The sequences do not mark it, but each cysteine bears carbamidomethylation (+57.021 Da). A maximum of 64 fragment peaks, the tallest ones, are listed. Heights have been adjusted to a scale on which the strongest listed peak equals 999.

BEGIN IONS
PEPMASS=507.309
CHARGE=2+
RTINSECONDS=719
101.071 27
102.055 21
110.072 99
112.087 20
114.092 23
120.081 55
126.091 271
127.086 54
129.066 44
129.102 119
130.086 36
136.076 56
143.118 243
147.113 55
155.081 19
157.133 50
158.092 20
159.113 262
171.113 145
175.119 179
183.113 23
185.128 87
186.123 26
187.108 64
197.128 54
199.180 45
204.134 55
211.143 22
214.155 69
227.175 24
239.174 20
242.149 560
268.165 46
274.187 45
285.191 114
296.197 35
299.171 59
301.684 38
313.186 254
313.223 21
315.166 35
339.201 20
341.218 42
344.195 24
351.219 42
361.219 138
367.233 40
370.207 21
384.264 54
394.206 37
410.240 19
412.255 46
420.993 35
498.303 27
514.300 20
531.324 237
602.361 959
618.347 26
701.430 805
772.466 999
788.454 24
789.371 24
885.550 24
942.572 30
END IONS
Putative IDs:
  AGIAVAK[Acetyl]SVR | near certain, 99%
Explained intensity: 82%
Cleavages seen: 9 of 9
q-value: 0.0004
Source protein: D-3-phosphoglycerate dehydrogenase (serA, Q9Z564)
Position in protein: 292-301
Precursor neutral mass: 1012.603 Da
Stretches of unproven order: none
Fragment assignments: 772.466 = y7, 602.361 = y5, 701.430 = y6, 242.149 = b3, 126.091 = imm K(ac)-NH3, 159.113 = internal SV-CO, 313.186 = b4, 143.118 = imm K(ac), 531.324 = y4, 175.119 = y1, 171.113 = internal GI, 361.219 = y3, 285.191 = a4, 185.128 = internal IA, 214.155 = a3, 187.108 = internal SV, 157.133 = internal IA-CO, 412.255 = b5, 274.187 = y2, 129.066 = b2, 351.219 = y6 2+, 341.218 = internal VAK[Acetyl], 301.684 = y5 2+, 942.572 = y9, 498.303 = precursor-H2O 2+, 101.071 = a2, 885.550 = y8, 344.195 = y3-NH3, 158.092 = y1-NH3, 514.300 = y4-NH3, 112.087 = imm R-NH3

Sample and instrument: The specimen is from Streptomyces coelicolor. Sample conditions: strain: M145; material: mycelium cells; medium: TSB with 50 mM glucose; time: log phase, 2 days. The protein sample was treated with trypsin for digestion. MS instrument: Q Exactive HF-X | fragmentation: HCD.